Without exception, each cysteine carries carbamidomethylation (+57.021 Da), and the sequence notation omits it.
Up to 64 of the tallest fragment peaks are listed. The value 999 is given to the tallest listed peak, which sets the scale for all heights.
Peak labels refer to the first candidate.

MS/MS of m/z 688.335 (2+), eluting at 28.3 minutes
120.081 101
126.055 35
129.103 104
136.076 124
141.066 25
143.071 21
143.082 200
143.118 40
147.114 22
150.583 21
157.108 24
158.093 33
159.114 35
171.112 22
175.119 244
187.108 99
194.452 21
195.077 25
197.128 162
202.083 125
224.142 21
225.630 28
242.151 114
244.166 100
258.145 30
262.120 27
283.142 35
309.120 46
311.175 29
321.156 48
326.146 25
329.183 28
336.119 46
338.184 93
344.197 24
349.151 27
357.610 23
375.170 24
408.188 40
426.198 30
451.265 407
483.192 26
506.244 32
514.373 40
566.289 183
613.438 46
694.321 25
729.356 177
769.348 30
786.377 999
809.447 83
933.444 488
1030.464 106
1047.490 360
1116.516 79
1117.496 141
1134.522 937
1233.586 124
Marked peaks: 175.119 -> y1 +R, 338.184 -> y2 +Y, 451.265 -> y3 +L, 566.289 -> y4 +D, 729.356 -> y5 +Y, 786.377 -> y6 +G, 933.444 -> y7 +F, 1047.490 -> y8 +N, 1134.522 -> y9 +S, 1233.586 -> y10 +V, 143.082 -> b2 +AA, 242.151 -> b3 +V, 329.183 -> b4 +S, 157.108 -> y1-H2O, 158.093 -> y1-NH3, 321.156 -> y2-NH3, 769.348 -> y6-NH3, 1030.464 -> y8-NH3, 1116.516 -> y9-H2O, 1117.496 -> y9-NH3, 224.142 -> b3-H2O, 311.175 -> b4-H2O, 426.198 -> b5-NH3, 143.118 -> int. AV-CO, 159.114 -> int. VS-CO, 171.112 -> int. AV, 187.108 -> int. VS, 202.083 -> int. SN, 258.145 -> int. AVS, 262.120 -> int. NF, 336.119 -> int. GYD, 349.151 -> int. SNF, 120.081 -> imm. F, 136.076 -> imm. Y
Top hit: AAVSNFGYDLYR, 99%
Formula: C63H90N16O19
Matched intensity: 84%
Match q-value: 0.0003
Observed mass: 1374.655 Da

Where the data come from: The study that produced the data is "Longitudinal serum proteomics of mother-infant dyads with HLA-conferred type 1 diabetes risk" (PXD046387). organism=Homo sapiens. Conditions of this sample: material: serum; clinical group: HLA-conferred type 1 diabetes risk. Enzyme used for proteolysis: trypsin. For these measurements the instrument was Q Exactive HF and fragmentation was done by HCD.